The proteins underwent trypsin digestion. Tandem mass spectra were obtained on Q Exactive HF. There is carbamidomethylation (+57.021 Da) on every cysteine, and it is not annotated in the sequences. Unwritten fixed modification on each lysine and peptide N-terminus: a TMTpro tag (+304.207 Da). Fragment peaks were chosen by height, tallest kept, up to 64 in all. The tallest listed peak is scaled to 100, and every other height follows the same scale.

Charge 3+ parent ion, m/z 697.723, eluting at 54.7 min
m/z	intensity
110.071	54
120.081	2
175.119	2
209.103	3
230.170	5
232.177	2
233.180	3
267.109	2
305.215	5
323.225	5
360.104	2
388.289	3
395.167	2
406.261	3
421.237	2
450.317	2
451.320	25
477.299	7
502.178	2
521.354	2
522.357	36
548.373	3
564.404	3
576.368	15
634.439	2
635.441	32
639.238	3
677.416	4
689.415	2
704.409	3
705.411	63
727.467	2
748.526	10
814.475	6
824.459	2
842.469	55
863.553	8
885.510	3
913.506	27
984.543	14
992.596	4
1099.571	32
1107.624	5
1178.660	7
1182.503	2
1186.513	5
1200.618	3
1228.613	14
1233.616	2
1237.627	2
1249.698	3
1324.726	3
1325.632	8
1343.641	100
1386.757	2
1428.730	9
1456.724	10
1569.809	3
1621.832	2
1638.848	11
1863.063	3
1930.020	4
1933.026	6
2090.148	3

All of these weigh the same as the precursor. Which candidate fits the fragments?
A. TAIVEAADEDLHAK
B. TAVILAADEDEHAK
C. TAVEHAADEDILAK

C fits best.

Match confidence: very strong
Peaks accounted for: 110.07 is imm H, 209.10 is int. HA, 267.11 is int. EH, 305.22 is tag ion, 360.10 is int. DED, 395.17 is int. HAAD, 406.26 is b(1)+, 451.32 is y(1)+, 477.30 is b(2)+, 522.36 is y(2)+, 548.37 is a(3)+, 576.37 is b(3)+, 635.44 is y(3)+, 677.42 is a(4)+, 705.41 is b(4)+, 748.53 is y(4)+, 814.48 is a(5)+, 824.46 is b(5)-H2O+, 842.47 is b(5)+, 863.55 is y(5)+, 885.51 is a(6)+, 913.51 is b(6)+, 984.54 is b(7)+, 992.60 is y(6)+, 1099.57 is b(8)+, 1107.62 is y(7)+, 1178.66 is y(8)+, 1200.62 is a(9)+, 1228.61 is b(9)+, 1249.70 is y(9)+, 1325.63 is b(10)-H2O+, 1343.64 is b(10)+, 1386.76 is y(10)+, 1428.73 is a(11)+, 1456.72 is b(11)+, 1569.81 is b(12)+